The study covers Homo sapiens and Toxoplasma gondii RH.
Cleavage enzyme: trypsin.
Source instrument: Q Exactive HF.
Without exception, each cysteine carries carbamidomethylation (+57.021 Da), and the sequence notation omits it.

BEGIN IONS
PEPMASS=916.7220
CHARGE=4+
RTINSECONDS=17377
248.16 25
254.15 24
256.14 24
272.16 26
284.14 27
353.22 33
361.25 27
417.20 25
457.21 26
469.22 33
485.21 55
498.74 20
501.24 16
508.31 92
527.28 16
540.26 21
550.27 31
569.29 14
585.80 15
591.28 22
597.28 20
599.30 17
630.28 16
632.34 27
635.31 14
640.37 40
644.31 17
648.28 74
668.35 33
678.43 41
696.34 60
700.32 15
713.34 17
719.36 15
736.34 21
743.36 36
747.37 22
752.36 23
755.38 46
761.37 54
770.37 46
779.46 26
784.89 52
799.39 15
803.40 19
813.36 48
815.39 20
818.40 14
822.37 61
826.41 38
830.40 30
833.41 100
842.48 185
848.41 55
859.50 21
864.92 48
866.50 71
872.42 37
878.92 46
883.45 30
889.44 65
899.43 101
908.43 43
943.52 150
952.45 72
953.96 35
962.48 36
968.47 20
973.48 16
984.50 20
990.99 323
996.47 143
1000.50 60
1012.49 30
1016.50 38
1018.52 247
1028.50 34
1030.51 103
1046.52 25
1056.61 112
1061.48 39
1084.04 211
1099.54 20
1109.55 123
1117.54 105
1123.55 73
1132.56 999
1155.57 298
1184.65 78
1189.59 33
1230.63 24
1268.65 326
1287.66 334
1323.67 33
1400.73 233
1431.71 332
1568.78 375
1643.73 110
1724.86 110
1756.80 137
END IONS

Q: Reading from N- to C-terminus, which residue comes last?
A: K = lysine.

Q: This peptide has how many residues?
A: Number of residues: 33.

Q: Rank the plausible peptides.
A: AVTVFNEKEPTAIPWGQAGVHYICESTGIFLTK
Confidence: 99%
Could also be: nothing close

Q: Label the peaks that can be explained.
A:
248.16  y2
254.15  b3-H2O
256.14  int PW-CO
272.16  b3
284.14  int PW
353.22  b4-H2O
361.25  y3
469.22  int PWGQ
508.31  y4
540.26  int PWGQA
569.29  y10-H2O(2+)
597.28  int PWGQAG
599.30  y16(3+)
632.34  b6
678.43  y6
755.38  y20(3+)
761.37  b7
779.46  y7
784.89  y13(2+)
866.50  y8
889.44  y16-H2O(2+)
953.96  y17-NH3(2+)
962.48  y17(2+)
990.99  y18(2+)
1000.50  b9-H2O
1018.52  b9
1084.04  y19(2+)
1123.55  y20-H2O(2+)
1132.56  y20(2+)
1155.57  y10
1189.59  b22-H2O(2+)
1268.65  y11
1287.66  b12
1323.67  y24(2+)
1400.73  b13
1431.71  y12
1568.78  y13
1724.86  y15

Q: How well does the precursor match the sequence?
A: The m/z should be 916.7184 in theory, so the error is +4.0 ppm.

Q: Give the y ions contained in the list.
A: y2, y3, y4, y6, y7, y8, y10, y11, y12, y13, y15, y16, y17, y18, y19, y20 and y24.